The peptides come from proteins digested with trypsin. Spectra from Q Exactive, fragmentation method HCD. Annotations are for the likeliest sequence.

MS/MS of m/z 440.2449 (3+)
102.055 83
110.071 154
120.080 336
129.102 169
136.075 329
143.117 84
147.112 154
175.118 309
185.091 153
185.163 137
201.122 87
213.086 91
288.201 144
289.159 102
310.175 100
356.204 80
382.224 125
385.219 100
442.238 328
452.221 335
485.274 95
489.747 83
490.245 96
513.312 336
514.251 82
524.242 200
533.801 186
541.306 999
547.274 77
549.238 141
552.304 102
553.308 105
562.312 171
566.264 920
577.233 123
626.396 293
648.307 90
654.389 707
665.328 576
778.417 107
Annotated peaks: 175.118 is y1 +R; 289.159 is y2 +N; 452.221 is y3 +Y; 566.264 is y4 +N; 665.328 is y5 +V; 778.417 is y6 +I; 385.219 is b3 +RLD; 442.238 is b4 +G; 541.306 is b5 +V; 654.389 is b6 +I; 549.238 is y4-NH3; 648.307 is y5-NH3; 513.312 is a5; 626.396 is a6; 136.075 is imm Y
Candidate peptides:
1. RLDGVIVNYNR	99%
Calculated monoisotopic mass: 1317.7153 Da
Mass error: -1.9 ppm
Cleavages seen: 8 of 10
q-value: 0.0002
Residues the ladder does not order: R1-D3